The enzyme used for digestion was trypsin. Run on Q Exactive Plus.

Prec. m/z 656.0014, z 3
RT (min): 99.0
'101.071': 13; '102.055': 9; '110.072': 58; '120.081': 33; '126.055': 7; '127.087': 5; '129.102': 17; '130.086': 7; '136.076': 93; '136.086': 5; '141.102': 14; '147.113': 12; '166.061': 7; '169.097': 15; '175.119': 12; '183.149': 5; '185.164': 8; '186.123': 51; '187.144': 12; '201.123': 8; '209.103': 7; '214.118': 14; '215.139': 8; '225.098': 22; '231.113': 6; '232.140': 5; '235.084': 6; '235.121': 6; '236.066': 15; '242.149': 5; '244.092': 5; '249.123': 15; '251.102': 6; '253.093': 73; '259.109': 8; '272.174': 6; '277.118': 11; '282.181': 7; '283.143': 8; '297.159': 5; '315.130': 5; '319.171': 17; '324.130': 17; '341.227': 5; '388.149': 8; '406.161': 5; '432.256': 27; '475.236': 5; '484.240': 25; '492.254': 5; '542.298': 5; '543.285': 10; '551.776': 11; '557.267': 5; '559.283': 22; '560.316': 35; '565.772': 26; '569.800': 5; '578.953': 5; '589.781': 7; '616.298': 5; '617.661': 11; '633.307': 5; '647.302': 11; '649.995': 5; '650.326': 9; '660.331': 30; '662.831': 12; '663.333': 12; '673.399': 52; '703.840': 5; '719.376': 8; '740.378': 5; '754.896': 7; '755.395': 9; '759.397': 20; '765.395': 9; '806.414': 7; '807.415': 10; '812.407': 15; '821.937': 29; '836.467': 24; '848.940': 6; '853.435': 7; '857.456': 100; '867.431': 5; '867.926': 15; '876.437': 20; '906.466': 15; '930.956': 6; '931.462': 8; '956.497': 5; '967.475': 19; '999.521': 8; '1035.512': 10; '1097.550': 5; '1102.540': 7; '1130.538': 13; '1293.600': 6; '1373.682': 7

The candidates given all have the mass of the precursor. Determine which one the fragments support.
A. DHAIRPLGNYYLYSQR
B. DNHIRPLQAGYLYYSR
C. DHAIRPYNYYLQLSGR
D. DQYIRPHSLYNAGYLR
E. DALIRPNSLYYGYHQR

Candidate C, DHAIRPYNYYLQLSGR.

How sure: very high, 99%
Fragment matches: {"857.456": "y14++", "136.076": "immonium Y", "253.093": "b2", "110.072": "immonium H", "673.399": "y6", "560.316": "y5", "821.937": "y13++", "432.256": "y4", "565.772": "b9++", "484.240": "b8++", "836.467": "y7", "225.098": "a2", "967.475": "b8", "324.130": "b3", "319.171": "y3", "867.926": "b14++", "1130.538": "b9", "101.071": "immonium Q", "175.119": "y1", "647.302": "b10++", "617.661": "y15+++", "543.285": "y5-NH3", "650.326": "precursor-NH3+++", "765.395": "y12++", "201.123": "LS internal", "999.521": "y8", "853.435": "b7", "1102.540": "a9", "1373.682": "y11", "209.103": "HA internal", "235.084": "b2-H2O", "1293.600": "b10", "848.940": "y14-NH3++", "649.995": "precursor-H2O+++", "242.149": "LQ internal", "232.140": "y2", "475.236": "b8-H2O++", "297.159": "b5++", "542.298": "y5-H2O", "703.840": "b11++", "341.227": "AIR internal"}